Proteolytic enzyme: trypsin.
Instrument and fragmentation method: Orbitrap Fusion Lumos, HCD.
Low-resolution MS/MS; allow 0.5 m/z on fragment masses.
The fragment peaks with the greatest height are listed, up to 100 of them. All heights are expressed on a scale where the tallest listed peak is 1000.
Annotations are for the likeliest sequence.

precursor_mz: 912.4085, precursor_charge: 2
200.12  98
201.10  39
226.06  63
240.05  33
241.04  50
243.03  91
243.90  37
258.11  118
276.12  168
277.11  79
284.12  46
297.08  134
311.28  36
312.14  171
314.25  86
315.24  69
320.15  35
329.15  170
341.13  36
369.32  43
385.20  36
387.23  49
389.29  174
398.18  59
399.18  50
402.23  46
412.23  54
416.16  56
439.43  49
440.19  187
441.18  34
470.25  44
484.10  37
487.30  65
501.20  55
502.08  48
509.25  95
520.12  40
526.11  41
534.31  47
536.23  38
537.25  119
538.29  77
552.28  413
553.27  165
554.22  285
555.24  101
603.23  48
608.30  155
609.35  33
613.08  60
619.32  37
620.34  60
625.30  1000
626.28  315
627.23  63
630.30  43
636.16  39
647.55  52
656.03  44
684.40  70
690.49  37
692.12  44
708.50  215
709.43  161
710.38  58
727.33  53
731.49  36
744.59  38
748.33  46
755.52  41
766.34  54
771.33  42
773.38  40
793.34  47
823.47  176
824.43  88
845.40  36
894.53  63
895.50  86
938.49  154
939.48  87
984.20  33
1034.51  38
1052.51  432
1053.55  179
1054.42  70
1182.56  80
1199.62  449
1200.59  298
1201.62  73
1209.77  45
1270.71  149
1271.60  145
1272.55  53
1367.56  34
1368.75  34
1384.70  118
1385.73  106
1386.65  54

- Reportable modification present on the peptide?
  Yes, list cyclisation to pyroglutamate on the N-terminus.

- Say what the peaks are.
  276.12	y2
389.29	y3
552.28	y4
708.50	y6
823.47	y7
938.49	y8
1052.51	y9
1199.62	y10
1270.71	y11
1384.70	y12
241.04	b2
312.14	b3
440.19	b4
554.22	b5
625.30	b6
258.11	y2-H2O
534.31	y4-H2O
690.49	y6-H2O
1034.51	y9-H2O
1182.56	y10-NH3
536.23	b5-H2O
537.25	b5-NH3
608.30	b6-NH3
284.12	a3
412.23	a4
441.18	b4 M+1
553.27	y4 M+1
555.24	b5 M+1
609.35	b6-NH3 M+1
626.28	b6 M+1
824.43	y7 M+1
939.48	y8 M+1
1053.55	y9 M+1
1200.59	y10 M+1
1271.60	y11 M+1
1385.73	y12 M+1

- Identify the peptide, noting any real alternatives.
  (pyro)-QEAQNAFNDDGVYLEK [near certain, 99%]

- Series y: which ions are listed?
  y2, y3, y4, y6, y7, y8, y9, y10, y11 and y12.

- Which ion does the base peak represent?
  m/z 625.30 = b6; the first 6 residues (QEAQNA), charge 1+.